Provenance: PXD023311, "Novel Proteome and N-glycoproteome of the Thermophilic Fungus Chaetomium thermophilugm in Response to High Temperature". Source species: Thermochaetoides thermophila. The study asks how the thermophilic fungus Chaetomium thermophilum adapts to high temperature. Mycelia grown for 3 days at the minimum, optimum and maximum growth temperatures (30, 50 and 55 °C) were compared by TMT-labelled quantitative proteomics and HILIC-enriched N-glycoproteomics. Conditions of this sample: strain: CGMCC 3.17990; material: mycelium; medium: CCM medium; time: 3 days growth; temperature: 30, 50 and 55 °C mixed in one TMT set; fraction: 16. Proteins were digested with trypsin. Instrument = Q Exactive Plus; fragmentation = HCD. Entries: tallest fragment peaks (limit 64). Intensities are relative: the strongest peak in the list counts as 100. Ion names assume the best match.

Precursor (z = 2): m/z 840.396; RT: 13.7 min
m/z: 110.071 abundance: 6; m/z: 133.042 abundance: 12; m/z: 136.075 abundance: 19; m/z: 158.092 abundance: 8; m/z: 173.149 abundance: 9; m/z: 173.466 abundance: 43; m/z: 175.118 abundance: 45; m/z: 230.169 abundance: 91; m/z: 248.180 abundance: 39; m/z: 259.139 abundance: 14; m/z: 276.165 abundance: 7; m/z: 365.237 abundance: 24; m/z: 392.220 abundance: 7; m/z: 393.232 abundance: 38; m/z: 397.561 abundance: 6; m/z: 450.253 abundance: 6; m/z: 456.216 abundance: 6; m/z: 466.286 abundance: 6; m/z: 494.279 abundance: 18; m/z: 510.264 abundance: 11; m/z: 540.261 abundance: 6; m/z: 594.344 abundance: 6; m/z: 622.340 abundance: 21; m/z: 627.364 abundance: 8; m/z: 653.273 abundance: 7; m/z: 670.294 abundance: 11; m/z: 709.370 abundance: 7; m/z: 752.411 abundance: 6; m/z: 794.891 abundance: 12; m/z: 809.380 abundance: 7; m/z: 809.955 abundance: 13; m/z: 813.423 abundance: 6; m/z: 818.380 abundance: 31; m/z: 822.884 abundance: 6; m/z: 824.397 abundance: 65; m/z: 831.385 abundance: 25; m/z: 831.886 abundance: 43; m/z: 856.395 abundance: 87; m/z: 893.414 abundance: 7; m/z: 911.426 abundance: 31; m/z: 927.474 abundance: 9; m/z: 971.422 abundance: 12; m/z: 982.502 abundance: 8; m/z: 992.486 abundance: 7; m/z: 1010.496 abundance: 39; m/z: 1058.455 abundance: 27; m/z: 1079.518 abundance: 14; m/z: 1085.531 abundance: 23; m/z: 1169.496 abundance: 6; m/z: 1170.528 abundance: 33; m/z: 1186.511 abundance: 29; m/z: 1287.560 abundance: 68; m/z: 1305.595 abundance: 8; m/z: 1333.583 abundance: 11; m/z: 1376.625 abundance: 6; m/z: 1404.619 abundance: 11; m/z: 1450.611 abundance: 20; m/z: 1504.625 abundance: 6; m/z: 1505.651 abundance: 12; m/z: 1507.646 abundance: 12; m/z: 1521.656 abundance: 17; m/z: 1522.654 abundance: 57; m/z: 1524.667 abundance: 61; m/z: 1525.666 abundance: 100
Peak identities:
y1 +R: 175.118
y2 +T: 276.165
y4 +YA: 510.264
y5 +C[Carbamidomethyl]: 670.294
y7 +SV: 856.395
y8 +N[Deamidated]: 971.422
y9 +S: 1058.455
y10 +Q: 1186.511
y11 +T: 1287.560
b1 +[TMT6plex]-Y: 393.232
b2 +T: 494.279
b3 +Q: 622.340
b4 +S: 709.370
b5 +N[Deamidated]: 824.397
b6 +S: 911.426
b7 +V: 1010.496
b8 +C[Carbamidomethyl]: 1170.528
b9 +Y: 1333.583
b10 +A: 1404.619
y1-NH3: 158.092
y2-NH3: 259.139
y5-NH3: 653.273
y10-NH3: 1169.496
b6-H2O: 893.414
b7-H2O: 992.486
a1: 365.237
a2: 466.286
a3: 594.344
a7: 982.502
a9: 1305.595
a10: 1376.625
prec-H2O^2: 831.385
prec-NH3^2: 831.886
immonium C(cam): 133.042
immonium Y: 136.075
tag ion: 230.169
Candidate sequences:
1. [TMT6plex]-YTQSN[Deamidated]SVC[Carbamidomethyl]YATR 0.99
Mods: a TMT 6/10/11-plex tag on the N-terminus, deamidation on N5 and carbamidomethylation on C8 | Chemical formula: C68[13C]4H111N18[15N]O25S | Calculated mass: 1678.7824 Da | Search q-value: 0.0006 | Protein: Putative bifunctional purine biosynthesis protein (CTHT_0057880, G0SCN7) | Protein positions: 427-438 | Taxon: Chaetomium thermophilum | Neutral mass: 1678.777 Da